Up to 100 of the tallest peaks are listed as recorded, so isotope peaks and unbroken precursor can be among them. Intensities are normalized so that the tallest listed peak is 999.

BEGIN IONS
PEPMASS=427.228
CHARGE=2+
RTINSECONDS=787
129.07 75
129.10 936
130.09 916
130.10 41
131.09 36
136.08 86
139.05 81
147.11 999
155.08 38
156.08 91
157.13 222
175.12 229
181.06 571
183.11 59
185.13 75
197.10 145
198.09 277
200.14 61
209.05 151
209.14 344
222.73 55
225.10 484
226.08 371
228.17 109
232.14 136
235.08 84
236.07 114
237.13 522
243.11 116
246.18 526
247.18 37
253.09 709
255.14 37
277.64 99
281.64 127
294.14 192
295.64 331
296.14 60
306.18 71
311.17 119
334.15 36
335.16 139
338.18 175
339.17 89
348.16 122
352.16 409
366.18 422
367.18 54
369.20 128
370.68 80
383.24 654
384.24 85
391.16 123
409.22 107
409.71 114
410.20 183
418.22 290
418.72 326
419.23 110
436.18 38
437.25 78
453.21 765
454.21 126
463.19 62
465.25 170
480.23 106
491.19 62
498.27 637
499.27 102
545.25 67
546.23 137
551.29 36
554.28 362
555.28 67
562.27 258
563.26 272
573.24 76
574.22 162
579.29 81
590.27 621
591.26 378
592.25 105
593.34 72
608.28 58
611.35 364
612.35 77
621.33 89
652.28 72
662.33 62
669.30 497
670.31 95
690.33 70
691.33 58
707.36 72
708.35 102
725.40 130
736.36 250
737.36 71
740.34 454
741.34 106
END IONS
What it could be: {"QNLDHVK": 0.99}
Modified residues: none | Cleavages seen: 5 of 6 | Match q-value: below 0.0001 | Protein's organism: Mus musculus | Neutral mass: 852.441 Da | Order not fixed by the main ion series: Q1-N2
Assigned peaks:
- y1, 147.11
- y2, 246.18
- y3, 383.24
- y4, 498.27
- y5, 611.35
- y5++, 306.18
- b2, 243.11
- b5, 608.28
- y1-H2O, 129.10
- y1-NH3, 130.09
- y2-H2O, 228.17
- y5-H2O, 593.34
- b2-H2O, 225.10
- b2-NH3, 226.08
- b3-H2O, 338.18
- b3-NH3, 339.17
- b4-H2O, 453.21
- b5-H2O, 590.27
- b5-NH3, 591.26
- b5-H2O++, 295.64
- precursor-H2O++, 418.22
- precursor-NH3++, 418.72
- internal HV-CO, 209.14
- internal HV, 237.13
- internal DH, 253.09
- internal DHV, 352.16
- internal LDH, 366.18
- internal LDHV, 465.25
- y1-H2O M+1, 130.10
- y1-NH3 M+1, 131.09
- y2 M+1, 247.18
- b5-H2O++ M+1, 296.14
- internal LDH M+1, 367.18
- y3 M+1, 384.24
- b4-H2O M+1, 454.21
- y4 M+1, 499.27
- b5-NH3 M+1, 592.25
- y5 M+1, 612.35

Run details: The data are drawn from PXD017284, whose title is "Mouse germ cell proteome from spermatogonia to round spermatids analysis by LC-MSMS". Organism(s): Mus musculus. Experimental condition: material: male germ cells; time: round spermatids; fraction: fraction 1. The protein sample was treated with trypsin for digestion. These are HCD spectra acquired on Q Exactive HF.